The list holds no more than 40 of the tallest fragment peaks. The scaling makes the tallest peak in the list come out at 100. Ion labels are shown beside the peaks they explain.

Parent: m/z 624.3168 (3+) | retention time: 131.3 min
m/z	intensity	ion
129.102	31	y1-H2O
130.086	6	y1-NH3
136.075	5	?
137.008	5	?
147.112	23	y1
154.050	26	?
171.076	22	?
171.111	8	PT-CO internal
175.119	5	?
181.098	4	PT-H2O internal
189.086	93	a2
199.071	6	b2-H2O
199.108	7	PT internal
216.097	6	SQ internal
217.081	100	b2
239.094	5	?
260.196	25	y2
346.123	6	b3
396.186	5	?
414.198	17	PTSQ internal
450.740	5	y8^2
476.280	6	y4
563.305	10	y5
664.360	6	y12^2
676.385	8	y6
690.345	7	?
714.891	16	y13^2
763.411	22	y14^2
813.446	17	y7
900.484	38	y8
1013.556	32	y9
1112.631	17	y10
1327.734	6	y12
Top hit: SEEPTSQVLSHLSSELK
Match probability: 0.99
Lower-ranked matches: n/a
Modified residues: none | Molecular formula: C79H131N21O31 | Theoretical neutral mass: 1869.9320 Da | Error: -1.8 ppm | Matched intensity: 87% | Cleavages seen: 13 of 16 | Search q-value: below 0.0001 | Measured neutral mass: 1869.929 Da | Residues whose order the peaks leave open: S1-E2, S6-Q7, S14-E15

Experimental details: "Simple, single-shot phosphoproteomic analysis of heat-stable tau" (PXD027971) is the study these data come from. The study's record names Macaca mulatta and Rattus norvegicus. Conditions of this sample: material: dorsolateral prefrontal cortex; time: 28.6 years of age; age group: aged; extract: heat-stable fraction, total lysate (unenriched). Enzyme: trypsin. Data were collected on Q Exactive.